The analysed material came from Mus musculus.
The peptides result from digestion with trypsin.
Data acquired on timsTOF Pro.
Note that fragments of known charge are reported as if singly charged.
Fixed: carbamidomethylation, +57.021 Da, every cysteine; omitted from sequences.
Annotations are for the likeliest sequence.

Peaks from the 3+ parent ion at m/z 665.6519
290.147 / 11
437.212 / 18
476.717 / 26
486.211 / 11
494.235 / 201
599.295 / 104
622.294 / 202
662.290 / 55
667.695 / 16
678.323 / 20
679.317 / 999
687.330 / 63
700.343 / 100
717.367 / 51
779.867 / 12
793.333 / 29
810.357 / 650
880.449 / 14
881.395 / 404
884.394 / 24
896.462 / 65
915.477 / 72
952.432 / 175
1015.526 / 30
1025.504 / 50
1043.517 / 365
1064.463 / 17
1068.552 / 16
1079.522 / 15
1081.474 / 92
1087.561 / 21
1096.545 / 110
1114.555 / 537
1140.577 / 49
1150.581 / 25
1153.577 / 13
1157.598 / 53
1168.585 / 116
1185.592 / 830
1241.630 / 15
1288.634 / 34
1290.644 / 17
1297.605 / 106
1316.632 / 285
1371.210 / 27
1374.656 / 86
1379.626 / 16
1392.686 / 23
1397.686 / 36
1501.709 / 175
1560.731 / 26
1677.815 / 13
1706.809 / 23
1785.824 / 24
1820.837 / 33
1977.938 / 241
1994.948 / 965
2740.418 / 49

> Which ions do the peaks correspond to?
ion	m/z
y2+	290.147
y3+	437.212
y9++	476.717
b4+	486.211
y4+	494.235
b5+	599.295
y5+	622.294
y6-NH3+	662.290
b12-H2O++	678.323
y6+	679.317
b12++	687.330
b6+	700.343
b14++	779.867
y7-NH3+	793.333
y7+	810.357
y8+	881.395
b7-H2O+	896.462
y9+	952.432
a8+	1015.526
b8-H2O+	1025.504
b8+	1043.517
y10+	1081.474
b9-H2O+	1096.545
b9+	1114.555
a10+	1157.598
b10+	1185.592
a11+	1288.634
b11+	1316.632
y12-NH3+	1379.626
b13+	1501.709
b16+	1820.837
precursor+	1994.948

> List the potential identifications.
YHGQLTK(hib)EAAMGQGFDR, high

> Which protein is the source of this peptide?
Carnitine O-palmitoyltransferase 2, mitochondrial (Cpt2, P52825), residues 538 to 554.

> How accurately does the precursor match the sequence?
That is an error of +1.1 ppm, since the calculated m/z is 665.6511.

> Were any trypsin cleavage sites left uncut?
No missed cleavages.